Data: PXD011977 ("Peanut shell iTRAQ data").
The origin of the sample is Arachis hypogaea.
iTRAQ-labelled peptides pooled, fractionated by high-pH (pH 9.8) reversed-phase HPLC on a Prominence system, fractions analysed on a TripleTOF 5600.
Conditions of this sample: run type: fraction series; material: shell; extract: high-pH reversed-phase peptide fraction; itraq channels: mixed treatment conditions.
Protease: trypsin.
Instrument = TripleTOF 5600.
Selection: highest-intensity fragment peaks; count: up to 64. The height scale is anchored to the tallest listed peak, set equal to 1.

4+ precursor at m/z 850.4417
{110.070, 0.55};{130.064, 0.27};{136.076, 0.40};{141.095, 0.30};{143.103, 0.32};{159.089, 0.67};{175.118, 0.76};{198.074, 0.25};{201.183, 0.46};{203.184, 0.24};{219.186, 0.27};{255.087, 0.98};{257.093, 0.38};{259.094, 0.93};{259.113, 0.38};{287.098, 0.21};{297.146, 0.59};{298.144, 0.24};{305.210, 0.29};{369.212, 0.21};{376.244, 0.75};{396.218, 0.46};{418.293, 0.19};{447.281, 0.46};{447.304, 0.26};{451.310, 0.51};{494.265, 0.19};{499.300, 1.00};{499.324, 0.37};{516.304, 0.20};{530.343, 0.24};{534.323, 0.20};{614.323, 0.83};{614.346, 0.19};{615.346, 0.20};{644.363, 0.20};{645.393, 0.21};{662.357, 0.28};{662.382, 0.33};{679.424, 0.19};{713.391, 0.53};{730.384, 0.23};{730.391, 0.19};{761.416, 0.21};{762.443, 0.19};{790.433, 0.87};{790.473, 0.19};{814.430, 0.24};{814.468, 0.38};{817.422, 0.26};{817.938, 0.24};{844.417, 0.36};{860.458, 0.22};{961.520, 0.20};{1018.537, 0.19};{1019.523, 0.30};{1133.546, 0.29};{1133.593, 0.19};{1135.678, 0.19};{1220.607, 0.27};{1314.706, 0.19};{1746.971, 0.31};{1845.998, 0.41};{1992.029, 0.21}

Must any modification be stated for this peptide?
Yes, list an iTRAQ 8-plex tag on the N-terminus, deamidation on N19 and deamidation on N24.

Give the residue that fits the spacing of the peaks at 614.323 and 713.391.
The peaks are 99.068 apart, matching valine (V) with residue mass 99.068.

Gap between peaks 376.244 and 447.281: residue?
Peak-to-peak difference 71.037; matches alanine (A), residue mass 71.037.

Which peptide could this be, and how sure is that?
(itraq8)-AASQQPPEAVVHNIVFWSN(deam)GFTVN(deam)GGPLR
Certainty: good

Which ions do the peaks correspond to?
175.118 y1 | 499.300 y5 | 614.323 y6 | 713.391 y7 | 814.430 y8 | 961.520 y9 | 1018.537 y10 | 1133.546 y11 | 1220.607 y12 | 376.244 b1 | 447.281 b2 | 534.323 b3 | 662.382 b4 | 790.433 b5 | 817.422 b13²⁺ | 1746.971 b14 | 1845.998 b15 | 1133.593 b18²⁺ | 516.304 b3-H2O | 644.363 b4-H2O | 762.443 a5 | 110.070 imm. H | 159.089 imm. W | 305.210 whole tag

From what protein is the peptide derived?
Uncharacterized protein (Ahy_A04g021170, A0A445DJL5), residues 106 to 134 (shared; other genes: 1).